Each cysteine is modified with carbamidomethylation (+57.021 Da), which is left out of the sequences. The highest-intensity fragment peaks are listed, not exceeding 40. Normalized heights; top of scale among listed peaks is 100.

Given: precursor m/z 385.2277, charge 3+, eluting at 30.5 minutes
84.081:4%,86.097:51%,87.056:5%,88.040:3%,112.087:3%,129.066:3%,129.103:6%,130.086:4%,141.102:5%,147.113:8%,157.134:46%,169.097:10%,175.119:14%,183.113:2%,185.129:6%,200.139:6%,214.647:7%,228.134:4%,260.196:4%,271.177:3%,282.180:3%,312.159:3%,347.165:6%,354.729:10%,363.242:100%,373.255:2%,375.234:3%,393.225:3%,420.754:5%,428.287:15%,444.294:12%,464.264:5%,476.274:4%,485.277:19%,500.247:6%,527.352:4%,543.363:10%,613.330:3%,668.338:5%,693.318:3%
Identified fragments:
| m/z | ion |
|---|---|
| 175.119 | y1 |
| 363.242 | y6++ |
| 420.754 | y7++ |
| 485.277 | y8++ |
| 185.129 | b2 |
| 354.729 | y6-NH3++ |
| 476.274 | y8-H2O++ |
| 157.134 | a2 |
| 141.102 | internal PA-CO |
| 169.097 | internal PA |
| 282.180 | internal PAL |
| 86.097 | immonium L/I |
| 88.040 | immonium D |
| 112.087 | immonium R-NH3 |
Sequence: AIEDPALLRR
Certainty: 90%
Modifications: none
Elemental formula: C50H88N16O15
Calculated mass: 1152.6615 Da
Precursor mass error: -0.2 ppm
Share of listed intensity explained: 67%
From protein: Adenosine deaminase (FRAAL1027, Q0RRX3)
Position in protein: 236-245
Precursor neutral mass: 1152.661 Da

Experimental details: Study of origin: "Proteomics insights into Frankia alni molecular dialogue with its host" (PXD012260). The specimen is from Frankia alni ACN14a. Sample details: strain: ACN14a. Digested with trypsin. Spectra from Q Exactive.